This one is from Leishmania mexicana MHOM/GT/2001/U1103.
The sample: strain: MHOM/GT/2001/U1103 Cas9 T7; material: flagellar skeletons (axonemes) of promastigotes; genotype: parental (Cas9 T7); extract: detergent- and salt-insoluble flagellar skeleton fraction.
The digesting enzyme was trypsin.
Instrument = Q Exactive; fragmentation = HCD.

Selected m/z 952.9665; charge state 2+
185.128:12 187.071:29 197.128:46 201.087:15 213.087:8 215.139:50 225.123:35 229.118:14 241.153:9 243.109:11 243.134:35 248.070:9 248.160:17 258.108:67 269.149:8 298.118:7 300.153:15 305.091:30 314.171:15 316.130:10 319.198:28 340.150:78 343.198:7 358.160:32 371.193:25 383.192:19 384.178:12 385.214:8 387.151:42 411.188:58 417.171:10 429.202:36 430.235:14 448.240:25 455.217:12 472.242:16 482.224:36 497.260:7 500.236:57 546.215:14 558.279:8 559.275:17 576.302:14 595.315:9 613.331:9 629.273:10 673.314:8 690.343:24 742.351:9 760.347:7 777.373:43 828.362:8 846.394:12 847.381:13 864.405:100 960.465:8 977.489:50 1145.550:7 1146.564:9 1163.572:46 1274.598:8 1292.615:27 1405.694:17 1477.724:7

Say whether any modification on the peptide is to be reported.
Negative.

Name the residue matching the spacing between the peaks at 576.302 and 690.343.
The residue matching the gap of 114.041 is asparagine (N), residue mass 114.043.

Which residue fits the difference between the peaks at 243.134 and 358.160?
The spacing of 115.026 matches aspartate (D), whose residue mass is 115.027.

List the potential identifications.
EIDAALEWLSSNQEATK
Certainty: 0.99

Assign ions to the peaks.
248.160 y2, 319.198 y3, 448.240 y4, 576.302 y5, 690.343 y6, 777.373 y7, 864.405 y8, 977.489 y9, 1163.572 y10, 1292.615 y11, 1405.694 y12, 243.134 b2, 358.160 b3, 429.202 b4, 500.236 b5, 559.275 y5-NH3, 673.314 y6-NH3, 760.347 y7-NH3, 846.394 y8-H2O, 847.381 y8-NH3, 960.465 y9-NH3, 1145.550 y10-H2O, 1274.598 y11-H2O, 225.123 b2-H2O, 340.150 b3-H2O, 411.188 b4-H2O, 482.224 b5-H2O, 595.315 b6-H2O, 215.139 a2, 472.242 a5, 185.128 int. AL, 187.071 int. DA, 201.087 int. EA, 229.118 int. ID, 243.109 int. NQ, 258.108 int. QE, 298.118 int. EW-H2O, 300.153 int. IDA, 314.171 int. ALE, 316.130 int. EW, 371.193 int. IDAA, 417.171 int. SSNQ

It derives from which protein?
Heat shock 70 kDa protein (LMXM_28_2770, E9B099), residues 576 to 592 (other genes whose proteins hold it: 1).

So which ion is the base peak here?
The signal at m/z 864.405 is annotated y8: the last 8 residues (SSNQEATK), charge 1+.